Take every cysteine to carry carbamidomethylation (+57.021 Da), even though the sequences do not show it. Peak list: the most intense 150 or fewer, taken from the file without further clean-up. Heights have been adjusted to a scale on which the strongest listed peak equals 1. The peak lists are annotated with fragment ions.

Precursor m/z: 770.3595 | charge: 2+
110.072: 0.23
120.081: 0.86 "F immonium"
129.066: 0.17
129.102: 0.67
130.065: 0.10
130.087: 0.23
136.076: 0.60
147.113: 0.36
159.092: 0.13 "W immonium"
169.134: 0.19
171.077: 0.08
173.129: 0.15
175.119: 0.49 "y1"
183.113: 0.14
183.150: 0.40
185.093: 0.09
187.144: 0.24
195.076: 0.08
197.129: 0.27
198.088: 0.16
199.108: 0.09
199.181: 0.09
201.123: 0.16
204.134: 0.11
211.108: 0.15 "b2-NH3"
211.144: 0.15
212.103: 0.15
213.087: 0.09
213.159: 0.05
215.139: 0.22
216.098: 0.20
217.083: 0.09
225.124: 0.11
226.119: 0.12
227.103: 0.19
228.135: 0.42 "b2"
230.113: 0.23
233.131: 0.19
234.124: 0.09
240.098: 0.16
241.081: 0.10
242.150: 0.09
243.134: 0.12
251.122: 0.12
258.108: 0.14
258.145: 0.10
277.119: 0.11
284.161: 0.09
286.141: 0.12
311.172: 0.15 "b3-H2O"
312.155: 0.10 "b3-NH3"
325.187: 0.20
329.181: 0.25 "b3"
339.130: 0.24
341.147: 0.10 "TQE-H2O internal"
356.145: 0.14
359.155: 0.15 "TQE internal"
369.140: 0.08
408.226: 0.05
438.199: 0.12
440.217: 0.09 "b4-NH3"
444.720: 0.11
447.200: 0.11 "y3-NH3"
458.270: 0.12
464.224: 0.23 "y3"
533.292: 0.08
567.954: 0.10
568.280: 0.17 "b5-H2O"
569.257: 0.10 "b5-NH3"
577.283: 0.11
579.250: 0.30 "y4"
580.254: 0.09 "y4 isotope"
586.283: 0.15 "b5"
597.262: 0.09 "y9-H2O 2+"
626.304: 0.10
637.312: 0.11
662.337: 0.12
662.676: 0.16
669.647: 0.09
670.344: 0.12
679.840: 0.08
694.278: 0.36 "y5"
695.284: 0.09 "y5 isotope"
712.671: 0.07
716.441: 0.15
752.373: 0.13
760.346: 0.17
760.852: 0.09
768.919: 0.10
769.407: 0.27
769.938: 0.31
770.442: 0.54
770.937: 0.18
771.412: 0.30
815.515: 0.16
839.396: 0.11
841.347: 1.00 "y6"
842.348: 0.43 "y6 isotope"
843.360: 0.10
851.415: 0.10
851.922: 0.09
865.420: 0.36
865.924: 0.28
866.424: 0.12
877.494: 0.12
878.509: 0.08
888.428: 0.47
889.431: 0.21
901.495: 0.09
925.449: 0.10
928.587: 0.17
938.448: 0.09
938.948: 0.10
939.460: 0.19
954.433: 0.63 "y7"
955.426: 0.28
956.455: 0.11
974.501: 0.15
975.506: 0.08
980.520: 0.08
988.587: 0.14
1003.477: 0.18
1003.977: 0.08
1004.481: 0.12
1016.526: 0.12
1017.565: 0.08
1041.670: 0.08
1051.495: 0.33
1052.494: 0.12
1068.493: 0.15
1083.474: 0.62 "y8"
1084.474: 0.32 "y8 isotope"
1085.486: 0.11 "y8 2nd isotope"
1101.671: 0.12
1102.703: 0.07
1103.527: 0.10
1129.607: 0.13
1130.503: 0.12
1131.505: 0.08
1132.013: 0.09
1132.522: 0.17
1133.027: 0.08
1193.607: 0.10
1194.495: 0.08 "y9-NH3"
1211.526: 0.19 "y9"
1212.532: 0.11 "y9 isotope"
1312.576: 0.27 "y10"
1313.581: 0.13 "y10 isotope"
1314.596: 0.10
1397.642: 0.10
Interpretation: LNTQEIFDDW(+31.99)AR
How sure: strong
Theoretical neutral mass: 1538.7001 Da | Observed mass: 1538.704 Da | Stretches of unproven order: L1-N2, W10-A11

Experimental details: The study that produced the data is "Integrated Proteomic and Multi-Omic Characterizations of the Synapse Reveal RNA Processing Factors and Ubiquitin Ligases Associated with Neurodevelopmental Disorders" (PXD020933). Species listed for the study: Homo sapiens and Mus musculus. Proteins were cut into peptides with trypsin. Recorded with HCD fragmentation (instrument: Q Exactive).